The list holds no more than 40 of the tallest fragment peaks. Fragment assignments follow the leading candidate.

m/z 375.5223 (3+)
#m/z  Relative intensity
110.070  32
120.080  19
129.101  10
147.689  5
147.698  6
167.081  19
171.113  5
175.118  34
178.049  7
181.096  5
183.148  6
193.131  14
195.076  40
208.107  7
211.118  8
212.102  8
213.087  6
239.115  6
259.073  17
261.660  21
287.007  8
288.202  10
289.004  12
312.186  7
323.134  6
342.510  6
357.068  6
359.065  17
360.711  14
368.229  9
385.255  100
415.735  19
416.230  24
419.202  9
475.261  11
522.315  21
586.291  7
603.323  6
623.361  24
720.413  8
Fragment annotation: [(175.118, "y1+ +R"), (288.202, "y2+ +I"), (385.255, "y3+ +P"), (193.131, "y3++"), (522.315, "y4+ +H"), (261.660, "y4++"), (623.361, "y5+ +T"), (312.186, "y5++"), (720.413, "y6+ +P"), (360.711, "y6++"), (368.229, "y3-NH3+"), (211.118, "internal TH-CO"), (239.115, "internal TH"), (110.070, "immonium H")]
Possible sequences:
#1 ADM(ox)APTHPIR [high]
Molecular formula: C47H77N15O15S | Precursor error: +0.6 ppm | Explained intensity: 51% | Protein match: 14-3-3-like protein G-BOX factor 14 lambda (GRF6, P48349) | Protein positions: 167-176 | Taxon: Arabidopsis thaliana | Neutral mass: 1123.545 Da | Cleavage: one end was not made by the enzyme

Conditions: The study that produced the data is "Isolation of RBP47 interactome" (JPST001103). Sample from Arabidopsis thaliana. The sample: material: leaf; extract: anti-GFP immunoprecipitate, on-bead tryptic digest. Digest: trypsin. MS instrument: LTQ Orbitrap.